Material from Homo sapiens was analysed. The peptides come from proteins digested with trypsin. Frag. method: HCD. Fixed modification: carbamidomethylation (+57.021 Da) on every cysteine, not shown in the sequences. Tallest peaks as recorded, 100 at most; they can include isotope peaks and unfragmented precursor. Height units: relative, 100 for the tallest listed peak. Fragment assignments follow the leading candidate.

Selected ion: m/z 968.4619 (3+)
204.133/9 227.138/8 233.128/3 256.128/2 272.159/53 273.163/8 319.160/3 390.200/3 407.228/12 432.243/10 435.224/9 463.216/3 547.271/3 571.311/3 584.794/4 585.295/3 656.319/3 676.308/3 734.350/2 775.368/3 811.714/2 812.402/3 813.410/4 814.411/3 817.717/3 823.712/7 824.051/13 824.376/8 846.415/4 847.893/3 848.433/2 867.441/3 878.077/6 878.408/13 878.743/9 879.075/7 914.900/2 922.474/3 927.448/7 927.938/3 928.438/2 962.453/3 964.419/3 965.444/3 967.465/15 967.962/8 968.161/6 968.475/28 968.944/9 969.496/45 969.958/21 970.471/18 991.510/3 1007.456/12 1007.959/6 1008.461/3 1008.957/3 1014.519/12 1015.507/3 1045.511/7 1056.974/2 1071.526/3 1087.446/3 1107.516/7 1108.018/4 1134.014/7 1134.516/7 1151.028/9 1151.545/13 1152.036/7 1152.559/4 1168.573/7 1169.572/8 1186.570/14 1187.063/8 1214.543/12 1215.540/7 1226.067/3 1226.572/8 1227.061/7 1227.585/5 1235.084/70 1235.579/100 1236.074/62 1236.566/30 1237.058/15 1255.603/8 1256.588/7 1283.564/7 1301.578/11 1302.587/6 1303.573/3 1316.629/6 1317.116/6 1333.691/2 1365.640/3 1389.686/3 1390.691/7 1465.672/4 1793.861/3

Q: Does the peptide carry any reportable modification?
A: No, there is none to report.

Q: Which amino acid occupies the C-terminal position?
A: Lysine, K.

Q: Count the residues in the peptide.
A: 27 residues long.

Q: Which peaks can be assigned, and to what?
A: 204.133 = y2 +GK, 319.160 = y3 +D, 432.243 = y4 +L, 547.271 = y5 +D, 676.308 = y6 +E, 775.368 = y7 +V, 846.415 = y8 +A, 1071.526 = y10 +PQ, 1168.573 = y11 +P, 584.794 = y11(2+), 1255.603 = y12 +S, 927.448 = y17(2+), 1007.456 = y18(2+) +C, 1056.974 = y19(2+) +V, 1107.516 = y20(2+) +T, 1151.028 = y21(2+) +S, 1186.570 = y22(2+) +A, 1235.084 = y23(2+) +P, 1316.629 = y24(2+) +Y, 878.077 = y24(3+), 272.159 = b3 +TGL, 435.224 = b4 +Y, 965.444 = b18(2+), 1151.545 = y11-17, 1226.067 = y23-18(2+), 1226.572 = y23-17(2+), 407.228 = a4, 962.453 = precursor-18(3+), 256.128 = internal-PAS, 273.163 = b3 M+1, 585.295 = y11(2+) M+1, 878.408 = y24(3+) M+1, 878.743 = y24(3+) M+2, 879.075 = y24(3+) M+3, 1007.959 = y18(2+) M+1, 1008.461 = y18(2+) M+2, 1008.957 = y18(2+) M+3, 1108.018 = y20(2+) M+1, 1169.572 = y11 M+1, 1187.063 = y22(2+) M+1, 1235.579 = y23(2+) M+1, 1236.074 = y23(2+) M+2, 1236.566 = y23(2+) M+3

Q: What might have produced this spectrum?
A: TGLYPASTVCPTREDSPPQAVEDLDGK
Reliability: 0.99